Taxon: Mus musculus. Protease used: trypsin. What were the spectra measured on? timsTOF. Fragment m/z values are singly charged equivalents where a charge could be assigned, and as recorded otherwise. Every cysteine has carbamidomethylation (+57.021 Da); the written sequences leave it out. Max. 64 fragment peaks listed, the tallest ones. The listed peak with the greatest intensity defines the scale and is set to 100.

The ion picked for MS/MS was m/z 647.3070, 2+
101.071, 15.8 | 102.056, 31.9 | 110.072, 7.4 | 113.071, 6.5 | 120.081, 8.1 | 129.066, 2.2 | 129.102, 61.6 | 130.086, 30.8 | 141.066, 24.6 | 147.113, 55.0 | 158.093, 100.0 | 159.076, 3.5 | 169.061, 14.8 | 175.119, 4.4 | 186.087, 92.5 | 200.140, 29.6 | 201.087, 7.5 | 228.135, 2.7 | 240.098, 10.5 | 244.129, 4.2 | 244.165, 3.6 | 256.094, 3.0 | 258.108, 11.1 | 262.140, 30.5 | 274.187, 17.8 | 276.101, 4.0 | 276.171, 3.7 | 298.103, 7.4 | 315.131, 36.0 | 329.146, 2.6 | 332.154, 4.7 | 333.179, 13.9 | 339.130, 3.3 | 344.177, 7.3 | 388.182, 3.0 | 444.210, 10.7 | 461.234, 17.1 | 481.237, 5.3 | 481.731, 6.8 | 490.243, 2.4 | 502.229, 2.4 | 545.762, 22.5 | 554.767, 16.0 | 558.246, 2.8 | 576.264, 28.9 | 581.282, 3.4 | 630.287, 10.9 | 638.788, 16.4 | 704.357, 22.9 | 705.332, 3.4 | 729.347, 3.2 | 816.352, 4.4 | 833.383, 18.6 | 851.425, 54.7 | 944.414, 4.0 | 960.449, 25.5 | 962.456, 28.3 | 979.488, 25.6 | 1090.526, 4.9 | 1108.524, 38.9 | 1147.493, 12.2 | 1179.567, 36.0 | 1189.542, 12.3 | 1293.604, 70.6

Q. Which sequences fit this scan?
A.
1. NAEQFKDQADK, 0.99

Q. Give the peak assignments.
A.
y1 147.113
y2 262.140
y3 333.179
y4 461.234
y5 576.264
y6 704.357
y7 851.425
y8 979.488
y8²⁺ 490.243
y9 1108.524
y9²⁺ 554.767
y10 1179.567
b2 186.087
b3 315.131
b7 833.383
b10 1147.493
y1-H2O 129.102
y1-NH3 130.086
y2-H2O 244.129
y4-NH3 444.210
y5-H2O 558.246
y8-NH3 962.456
y8-H2O²⁺ 481.237
y8-NH3²⁺ 481.731
y9-H2O 1090.526
y9-H2O²⁺ 545.762
y10-H2O²⁺ 581.282
b2-NH3 169.061
b3-NH3 298.103
b7-NH3 816.352
b8-NH3 944.414
a2 158.093
prec-NH3²⁺ 638.788
prec 1293.604
internal AE 201.087
internal EQ-H2O 240.098
internal EQ 258.108
internal FK 276.171
internal AEQ 329.146
imm. Q 101.071
imm. E 102.056
imm. F 120.081

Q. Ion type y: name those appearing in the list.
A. y1, y2, y3, y4, y5, y6, y7, y8, y9 and y10.

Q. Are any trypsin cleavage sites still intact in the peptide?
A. n = 1; after K6.

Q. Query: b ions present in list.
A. b2, b3, b7 and b10.